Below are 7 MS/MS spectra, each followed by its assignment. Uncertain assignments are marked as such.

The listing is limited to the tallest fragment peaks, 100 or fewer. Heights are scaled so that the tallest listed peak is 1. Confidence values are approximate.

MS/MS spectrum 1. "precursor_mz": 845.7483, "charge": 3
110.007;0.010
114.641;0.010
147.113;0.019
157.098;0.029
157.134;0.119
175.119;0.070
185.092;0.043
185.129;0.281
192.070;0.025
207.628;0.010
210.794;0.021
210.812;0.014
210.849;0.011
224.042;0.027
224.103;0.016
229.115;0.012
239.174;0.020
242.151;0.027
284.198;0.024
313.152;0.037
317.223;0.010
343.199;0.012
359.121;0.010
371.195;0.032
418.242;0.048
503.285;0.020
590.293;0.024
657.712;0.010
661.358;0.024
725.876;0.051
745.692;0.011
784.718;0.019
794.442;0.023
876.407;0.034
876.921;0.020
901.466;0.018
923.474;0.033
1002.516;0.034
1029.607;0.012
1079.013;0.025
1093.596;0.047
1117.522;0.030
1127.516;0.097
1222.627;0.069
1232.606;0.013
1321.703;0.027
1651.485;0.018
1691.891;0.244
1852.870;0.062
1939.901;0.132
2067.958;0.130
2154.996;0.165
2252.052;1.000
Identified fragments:
internal PS-CO	157.098
a2	157.134
y1	175.119
internal PS	185.092
b2	185.129
b3	284.198
internal PSGA	313.152
y3	418.242
y5	590.293
y15²⁺	876.407
y21-H2O²⁺	1117.522
y23²⁺	1232.606
y16	1852.870
y17	1939.901
y19	2067.958
y20	2154.996
y21	2252.052
Assignment: ALVPSGASTGEYEAVELRDGDKDR 90%
Chemical formula: C106H171N31O41 | Mass error: -0.7 ppm | Explained intensity: 67% | Taxon: Bacillus subtilis | Stretches of unproven order: G6-A7, G10-D19, G20-D21, K22-D23

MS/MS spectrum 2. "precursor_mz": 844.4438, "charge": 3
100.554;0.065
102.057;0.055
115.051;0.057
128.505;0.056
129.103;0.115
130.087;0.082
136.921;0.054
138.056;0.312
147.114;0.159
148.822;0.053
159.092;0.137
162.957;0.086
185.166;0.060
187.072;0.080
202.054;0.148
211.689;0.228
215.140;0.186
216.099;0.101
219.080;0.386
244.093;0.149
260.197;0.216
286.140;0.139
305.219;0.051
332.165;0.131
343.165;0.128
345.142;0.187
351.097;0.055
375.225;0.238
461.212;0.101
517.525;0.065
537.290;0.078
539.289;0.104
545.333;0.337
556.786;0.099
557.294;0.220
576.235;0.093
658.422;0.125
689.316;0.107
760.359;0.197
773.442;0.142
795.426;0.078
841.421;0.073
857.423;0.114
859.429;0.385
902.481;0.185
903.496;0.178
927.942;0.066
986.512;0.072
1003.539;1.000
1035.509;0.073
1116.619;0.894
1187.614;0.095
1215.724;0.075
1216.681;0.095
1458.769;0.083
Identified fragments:
Imm-E	102.057
internal GG	115.051
y1-H2O	129.103
y1-NH3	130.087
y1	147.114
internal GE	187.072
internal LT	215.140
internal TGG	216.099
b2	219.080
internal GGE	244.093
y2	260.197
internal GEV	286.140
b3	332.165
internal GGEV	343.165
internal TGGE	345.142
y3	375.225
b4	461.212
y5	545.333
b5	576.235
y6	658.422
b6	689.316
b7	760.359
y7	773.442
b8-CH4SO	795.426
b8-H2O	841.421
b8	859.429
y8	902.481
y9-NH3	986.512
y9	1003.539
y10	1116.619
b12	1187.614
y14	1458.769
Assignment: AM[Oxidation]LEDIAVLTGGEVITEDLGLDLK 99%
Chemical formula: C110H187N25O40S | Mass error: +0.3 ppm | Explained intensity: 72% | Taxon: Bacillus subtilis | Stretches of unproven order: A1-M2, L9-T10, E13-V14, G20-L21

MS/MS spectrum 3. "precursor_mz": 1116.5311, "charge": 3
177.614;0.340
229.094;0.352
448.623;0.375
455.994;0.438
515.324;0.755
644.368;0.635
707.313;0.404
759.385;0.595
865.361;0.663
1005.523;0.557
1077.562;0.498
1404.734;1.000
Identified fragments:
y5	515.324
y6	644.368
y7	759.385
y9	1005.523
Assignment: SAIANAEHNYEMDANNLVVSQAFVDEGPTLK 60%

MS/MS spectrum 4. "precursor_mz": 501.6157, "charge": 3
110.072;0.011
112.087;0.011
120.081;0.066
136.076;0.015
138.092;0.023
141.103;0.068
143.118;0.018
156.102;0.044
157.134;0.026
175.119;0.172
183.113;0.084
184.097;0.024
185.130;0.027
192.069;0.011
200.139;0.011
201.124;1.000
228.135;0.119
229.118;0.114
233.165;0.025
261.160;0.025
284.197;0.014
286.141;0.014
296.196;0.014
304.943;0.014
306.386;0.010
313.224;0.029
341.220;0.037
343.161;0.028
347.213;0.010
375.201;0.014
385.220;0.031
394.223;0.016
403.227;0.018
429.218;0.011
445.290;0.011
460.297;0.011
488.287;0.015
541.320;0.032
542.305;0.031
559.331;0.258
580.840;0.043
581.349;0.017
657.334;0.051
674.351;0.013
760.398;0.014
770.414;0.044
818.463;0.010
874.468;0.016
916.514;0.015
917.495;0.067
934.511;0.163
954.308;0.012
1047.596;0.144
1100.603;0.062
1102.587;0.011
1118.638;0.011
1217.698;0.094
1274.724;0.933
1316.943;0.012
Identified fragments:
Imm-R-NH3	112.087
Imm-F	120.081
y1	175.119
a2	201.124
internal LGG	228.135
b2	229.118
internal IF-CO	233.165
internal IF	261.160
internal GLI	284.197
b3	286.141
internal LGGL	341.220
b4	343.161
y6-H2O²⁺	385.220
y6²⁺	394.223
y3-NH3	429.218
y4-H2O	541.320
y4-NH3	542.305
y4	559.331
y9²⁺	580.840
y5-NH3	657.334
y5	674.351
y6-NH3	770.414
y7-NH3	917.495
y7	934.511
y8	1047.596
y10	1217.698
y11	1274.724
Assignment: DLGGLIFIDLRDR 99%
Chemical formula: C67H111N19O20 | Mass error: -0.0 ppm | Explained intensity: 84% | Taxon: Bacillus subtilis | Stretches of unproven order: D1-L2, L10-D12

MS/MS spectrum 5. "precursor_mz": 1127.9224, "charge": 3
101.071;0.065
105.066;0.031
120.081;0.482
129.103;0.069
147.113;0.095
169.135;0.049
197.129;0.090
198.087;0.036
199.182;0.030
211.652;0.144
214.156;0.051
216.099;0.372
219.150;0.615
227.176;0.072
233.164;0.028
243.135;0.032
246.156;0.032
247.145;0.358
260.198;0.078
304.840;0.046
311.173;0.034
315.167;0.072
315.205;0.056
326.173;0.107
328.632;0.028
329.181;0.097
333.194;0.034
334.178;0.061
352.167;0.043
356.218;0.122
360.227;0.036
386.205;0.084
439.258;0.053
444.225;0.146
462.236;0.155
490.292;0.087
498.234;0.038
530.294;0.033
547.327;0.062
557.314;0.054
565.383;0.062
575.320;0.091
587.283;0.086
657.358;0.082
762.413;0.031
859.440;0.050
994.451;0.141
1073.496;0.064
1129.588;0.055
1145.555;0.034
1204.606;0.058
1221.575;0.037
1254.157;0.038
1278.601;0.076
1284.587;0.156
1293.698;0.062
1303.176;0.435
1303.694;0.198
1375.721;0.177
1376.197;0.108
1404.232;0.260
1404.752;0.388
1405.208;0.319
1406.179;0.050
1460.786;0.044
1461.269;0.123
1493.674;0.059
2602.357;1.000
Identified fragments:
Imm-Q	101.071
Imm-F	120.081
y1-H2O	129.103
y1	147.113
internal GGT-H2O	198.087
internal GGT	216.099
a2	219.150
b2	247.145
y2	260.198
internal SQI-H2O	311.173
internal VSQ	315.167
internal SQI	329.181
b3	334.178
internal SQIG	386.205
b4-H2O	444.225
b4	462.236
y4	490.292
a5	547.327
b5-H2O	557.314
internal PVIVR	565.383
b5	575.320
b8-NH3	859.440
y8	994.451
b23-NH3²⁺	1129.588
y11	1221.575
y12	1278.601
y26²⁺	1375.721
y27²⁺	1404.232
y28²⁺	1460.786
y15	1493.674
Assignment: FVSQIGFPVIVRPAYTLGGTGGGIC[+71.0371]SNETELK 90%
Taxon: Bacillus subtilis

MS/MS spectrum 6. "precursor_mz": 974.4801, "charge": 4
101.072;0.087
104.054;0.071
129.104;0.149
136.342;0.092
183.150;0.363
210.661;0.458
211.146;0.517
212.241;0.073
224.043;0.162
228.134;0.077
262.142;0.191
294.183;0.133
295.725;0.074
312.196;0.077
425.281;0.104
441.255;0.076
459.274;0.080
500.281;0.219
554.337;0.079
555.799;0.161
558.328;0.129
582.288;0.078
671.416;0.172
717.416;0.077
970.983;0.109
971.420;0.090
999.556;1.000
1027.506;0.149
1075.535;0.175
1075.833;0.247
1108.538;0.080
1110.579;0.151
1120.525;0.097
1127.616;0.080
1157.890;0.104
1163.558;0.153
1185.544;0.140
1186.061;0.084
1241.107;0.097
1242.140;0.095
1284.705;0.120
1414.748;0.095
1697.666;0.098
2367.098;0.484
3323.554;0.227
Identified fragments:
Imm-Q	101.072
Imm-M	104.054
y1-H2O	129.104
a2	183.150
b2	211.146
y2	262.142
internal PIT-H2O	294.183
internal PIT	312.196
b4	425.281
y9²⁺	500.281
b5-H2O	554.337
y10-NH3²⁺	555.799
b6	671.416
y6	717.416
y9	999.556
y30³⁺	1108.538
y10-NH3	1110.579
y10	1127.616
b22²⁺	1241.107
y13	1414.748
Assignment: LPITFVGPM[Oxidation]ENHDRSDNIGEEIMGVQPNAVLKDDK 85%
Chemical formula: C167H268N46O57S2 | Mass error: -0.4 ppm | Explained intensity: 52% | Taxon: Bacillus subtilis | Stretches of unproven order: L1-P2, I3-T4, G7-I22, M23-V25, P27-A29, V30-D33, D34-K35

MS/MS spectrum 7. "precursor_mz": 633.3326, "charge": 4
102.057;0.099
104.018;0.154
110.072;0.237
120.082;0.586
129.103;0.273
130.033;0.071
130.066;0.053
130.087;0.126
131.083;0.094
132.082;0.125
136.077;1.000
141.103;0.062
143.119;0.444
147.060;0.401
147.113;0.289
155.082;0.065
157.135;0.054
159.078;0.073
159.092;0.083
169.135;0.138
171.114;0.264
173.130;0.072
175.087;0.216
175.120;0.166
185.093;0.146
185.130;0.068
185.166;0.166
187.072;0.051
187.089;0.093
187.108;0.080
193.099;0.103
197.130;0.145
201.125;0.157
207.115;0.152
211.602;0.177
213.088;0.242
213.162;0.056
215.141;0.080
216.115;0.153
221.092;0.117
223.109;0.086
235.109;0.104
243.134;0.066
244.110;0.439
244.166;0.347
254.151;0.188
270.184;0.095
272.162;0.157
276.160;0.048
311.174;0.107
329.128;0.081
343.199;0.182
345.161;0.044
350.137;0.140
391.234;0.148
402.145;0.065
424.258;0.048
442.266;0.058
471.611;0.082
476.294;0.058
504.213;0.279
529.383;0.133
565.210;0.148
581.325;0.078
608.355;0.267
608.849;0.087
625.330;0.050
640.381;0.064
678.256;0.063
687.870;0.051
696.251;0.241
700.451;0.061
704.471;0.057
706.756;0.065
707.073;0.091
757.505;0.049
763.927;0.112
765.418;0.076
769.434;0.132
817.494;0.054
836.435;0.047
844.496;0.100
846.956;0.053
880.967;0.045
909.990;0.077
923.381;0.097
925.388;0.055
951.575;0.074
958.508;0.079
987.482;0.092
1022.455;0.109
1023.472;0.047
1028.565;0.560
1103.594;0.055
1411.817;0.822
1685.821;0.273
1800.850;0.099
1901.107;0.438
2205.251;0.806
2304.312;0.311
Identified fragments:
Imm-H	110.072
Imm-F	120.082
a2	131.083
Imm-Y	136.077
b2	159.078
y1	175.120
a3	244.166
b3-H2O	254.151
b3	272.162
internal C[+71.0371]PG	329.128
b4	343.199
internal AVC[+71.0371]	345.161
internal SFD	350.137
b5-H2O	424.258
b5	442.266
y8²⁺	476.294
internal PGSFD	504.213
y4	529.383
y10²⁺	608.355
y6	757.505
y13²⁺	763.927
y15²⁺	880.967
y8	951.575
y12	1411.817
Assignment: ASIAVC[+71.0371]PGSFDPVTYGHLDIIKR 90%
Taxon: Bacillus subtilis

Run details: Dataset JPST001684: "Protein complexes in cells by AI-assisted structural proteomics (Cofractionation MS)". Origin (species): Bacillus subtilis subsp. subtilis str. 168. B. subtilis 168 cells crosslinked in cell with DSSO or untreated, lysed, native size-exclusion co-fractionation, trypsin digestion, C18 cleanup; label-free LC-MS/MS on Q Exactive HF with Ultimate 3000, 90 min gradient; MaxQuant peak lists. Proteolytic enzyme: trypsin.